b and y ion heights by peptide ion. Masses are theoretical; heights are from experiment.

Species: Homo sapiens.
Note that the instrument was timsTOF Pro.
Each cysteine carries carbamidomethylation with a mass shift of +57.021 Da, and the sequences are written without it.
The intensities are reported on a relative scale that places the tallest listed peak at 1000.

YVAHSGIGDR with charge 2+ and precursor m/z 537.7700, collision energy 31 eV
347.167		345 (y3+)
517.273		440 (y5+)
558.267		397 (b5+)
604.305		1000 (y6+)
728.373		262 (b7+)
741.364		278 (y7+)
812.401		714 (y8+)
900.421		246 (b9+)
911.469		516 (y9+)

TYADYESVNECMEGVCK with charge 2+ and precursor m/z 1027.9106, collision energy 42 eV
265.118		322 (b2+)
307.143		231 (y2+)
336.155		308 (b3+)
406.212		294 (y3+)
451.182		496 (b4+)
463.233		713 (y4+)
592.276		536 (y5+)
614.246		514 (b5+)
723.316		370 (y6+)
743.288		1000 (b6+)
830.320		194 (b7+)
883.347		271 (y7+)
929.389		221 (b8+)
1012.390		89 (y8+)
1043.432		194 (b9+)
1126.433		304 (y9+)
1172.474		95 (b10+)
1225.501		219 (y10+)
1312.533		563 (y11+)
1332.505		154 (b11+)
1441.576		190 (y12+)
1463.545		59 (b12+)
1592.588		105 (b13+)
1604.639		89 (y13+)
1649.609		63 (b14+)

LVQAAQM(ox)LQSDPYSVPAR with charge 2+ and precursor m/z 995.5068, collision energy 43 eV
341.218		517 (b3+)
343.209		578 (y3+)
412.255		399 (b4+)
442.277		1000 (y4+)
483.293		375 (b5+)
529.309		418 (y5+)
611.351		578 (b6+)
692.373		272 (y6+)
758.387		465 (b7+)
789.425		47 (y7+)
871.471		221 (b8+)
904.452		559 (y8+)
991.484		282 (y9+)
999.529		587 (b9+)
1086.561		408 (b10+)
1119.543		451 (y10+)
1201.588		230 (b11+)
1232.627		193 (y11+)

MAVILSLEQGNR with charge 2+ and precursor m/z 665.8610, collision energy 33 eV
289.162		1000 (y2+)
302.153		271 (b3+)
415.237		616 (b4+)
474.242		490 (y4+)
615.353		457 (b6+)
716.369		238 (y6+)
803.401		450 (y7+)
916.485		252 (y8+)
1029.569		298 (y9+)
1128.637		530 (y10+)

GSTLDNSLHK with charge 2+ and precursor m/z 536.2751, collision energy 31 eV
284.172		650 (y2+)
397.256		643 (y3+)
484.288		628 (y4+)
598.331		586 (y5+)
713.358		1000 (y6+)
788.378		628 (b8+)
826.442		393 (y7+)
927.489		636 (y8+)

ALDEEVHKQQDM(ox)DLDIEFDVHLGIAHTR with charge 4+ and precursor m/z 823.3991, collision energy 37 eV
429.198		726 (b4+)
452.759		618 (y8++)
502.293		751 (y9++)
558.241		229 (b5+)
559.807		828 (y10++)
633.341		937 (y11++)
647.307		554 (b11++)
654.368		414 (y6+)
657.309		350 (b6+)
754.404		580 (y13++)
767.452		586 (y7+)
778.338		720 (b13++)
834.880		637 (b14++)
868.460		522 (y15++)
904.511		866 (y8+)
922.463		452 (b8+)
925.973		567 (y16++)
948.936		490 (b16++)
999.491		217 (y17++)
1013.457		414 (b17++)
1050.521		739 (b9+)
1086.991		1000 (b18++)
1144.505		611 (b19++)
1194.039		306 (b20++)

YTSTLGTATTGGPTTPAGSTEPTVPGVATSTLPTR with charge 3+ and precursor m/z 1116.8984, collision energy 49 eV
373.219		515 (y3+)
550.309		561 (y11++)
566.282		1000 (b5+)
674.383		565 (y6+)
698.893		571 (y14++)
724.351		232 (b7+)
775.431		333 (y7+)
795.388		258 (b8+)
846.468		379 (y8+)
970.010		520 (y20++)
1002.558		298 (y10+)
1099.611		752 (y11+)
1111.527		424 (b12+)
1198.679		242 (y12+)
1396.779		116 (y14+)
1410.675		556 (b15+)

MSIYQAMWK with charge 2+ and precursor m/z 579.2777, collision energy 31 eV
332.164		604 (b3+)
333.192		327 (y2+)
464.233		262 (y3+)
535.270		304 (y4+)
663.328		1000 (y5+)
826.392		342 (y6+)
939.476		452 (y7+)
1026.508		209 (y8+)

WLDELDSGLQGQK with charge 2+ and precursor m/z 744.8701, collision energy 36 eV
300.171		342 (b2+)
415.198		833 (b3+)
460.251		702 (y4+)
544.240		869 (b4+)
573.336		342 (y5+)
630.357		1000 (y6+)
657.324		447 (b5+)
717.389		482 (y7+)
772.351		562 (b6+)
832.416		737 (y8+)
859.383		562 (b7+)
916.405		579 (b8+)
945.500		570 (y9+)
1074.543		281 (y10+)
1189.570		631 (y11+)
1214.569		763 (b11+)
1302.654		237 (y12+)